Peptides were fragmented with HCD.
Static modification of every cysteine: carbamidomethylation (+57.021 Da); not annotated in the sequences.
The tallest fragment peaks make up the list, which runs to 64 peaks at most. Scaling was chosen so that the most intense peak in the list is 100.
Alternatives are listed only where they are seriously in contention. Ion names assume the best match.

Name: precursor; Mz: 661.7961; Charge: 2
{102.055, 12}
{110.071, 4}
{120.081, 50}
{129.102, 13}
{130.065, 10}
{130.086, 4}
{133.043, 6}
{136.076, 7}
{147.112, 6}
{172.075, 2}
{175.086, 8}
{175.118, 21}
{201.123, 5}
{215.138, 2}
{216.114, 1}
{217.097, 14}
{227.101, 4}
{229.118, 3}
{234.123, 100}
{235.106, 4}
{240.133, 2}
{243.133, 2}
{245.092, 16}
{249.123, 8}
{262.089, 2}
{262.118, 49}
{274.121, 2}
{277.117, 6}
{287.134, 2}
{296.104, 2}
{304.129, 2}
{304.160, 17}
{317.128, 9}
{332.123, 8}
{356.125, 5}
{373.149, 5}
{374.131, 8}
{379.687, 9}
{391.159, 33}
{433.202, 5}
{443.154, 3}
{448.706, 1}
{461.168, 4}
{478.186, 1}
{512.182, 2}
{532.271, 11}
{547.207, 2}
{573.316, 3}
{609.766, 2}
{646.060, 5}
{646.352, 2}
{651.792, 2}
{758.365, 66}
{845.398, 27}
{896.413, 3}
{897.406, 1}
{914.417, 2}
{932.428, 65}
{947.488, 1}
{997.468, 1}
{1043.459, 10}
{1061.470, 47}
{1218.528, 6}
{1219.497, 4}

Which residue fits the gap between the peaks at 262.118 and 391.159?
Here the gap is 129.041, a match for glutamate (E) with its residue mass of 129.043.

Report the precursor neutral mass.
1321.578 Da, found by subtracting 1.00728 from the m/z and multiplying the difference by 2.

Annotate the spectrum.
175.118 [y1 +R], 304.160 [y2 +E], 433.202 [y3 +E], 532.271 [y4 +V], 758.365 [y6 +PE], 379.687 [y6²⁺], 845.398 [y7 +S], 932.428 [y8 +S], 1061.470 [y9 +E], 262.118 [b2 +NF], 391.159 [b3 +E], 287.134 [y2-NH3], 914.417 [y8-H2O], 1043.459 [y9-H2O], 245.092 [b2-NH3], 373.149 [b3-H2O], 374.131 [b3-NH3], 461.168 [b4-NH3], 547.207 [b5-H2O], 234.123 [a2], 201.123 [internal-EV-CO], 227.101 [internal-PE], 229.118 [internal-EV], 249.123 [internal-FE-CO], 277.117 [internal-FE], 102.055 [Imm-E], 120.081 [Imm-F]

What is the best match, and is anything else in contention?
NFESSPEVEER
How sure: very strong
Close rivals: none

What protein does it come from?
Serine/arginine repetitive matrix protein 2 (SRRM2, Q9UQ35), residues 1267 to 1277.

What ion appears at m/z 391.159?
Ion: b3. m/z: 391.159. Corresponds to the first 3 residues (NFE), charge 1+.